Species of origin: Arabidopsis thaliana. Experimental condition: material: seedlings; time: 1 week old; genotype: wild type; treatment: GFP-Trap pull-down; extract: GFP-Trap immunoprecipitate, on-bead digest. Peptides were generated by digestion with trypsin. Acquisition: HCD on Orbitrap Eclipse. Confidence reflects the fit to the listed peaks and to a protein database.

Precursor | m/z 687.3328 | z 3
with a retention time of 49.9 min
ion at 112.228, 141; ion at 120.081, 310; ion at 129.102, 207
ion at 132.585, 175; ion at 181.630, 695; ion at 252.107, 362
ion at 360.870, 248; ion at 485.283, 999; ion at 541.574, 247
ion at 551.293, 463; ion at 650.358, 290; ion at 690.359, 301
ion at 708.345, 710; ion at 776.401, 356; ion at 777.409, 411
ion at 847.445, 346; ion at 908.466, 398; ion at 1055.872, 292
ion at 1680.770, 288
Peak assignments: y6 = 708.345, b5 = 551.293, y8 = 908.466, b2 = 252.107, immonium F = 120.081, b6 = 650.358, y1-H2O = 129.102
Best hit: NHTVVVSDDGQSLGFGWNK
Confidence: 0.90
Elemental formula: C90H134N26O30
Calculated mass: 2058.9759 Da
Explained intensity: 38%
Backbone bonds with an ion: 5 of 18
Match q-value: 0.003
Measured neutral mass: 2058.977 Da
Order not shown by the fragments: N1-H2, T3-V5, S7-Q11, S12-L13, G14-K19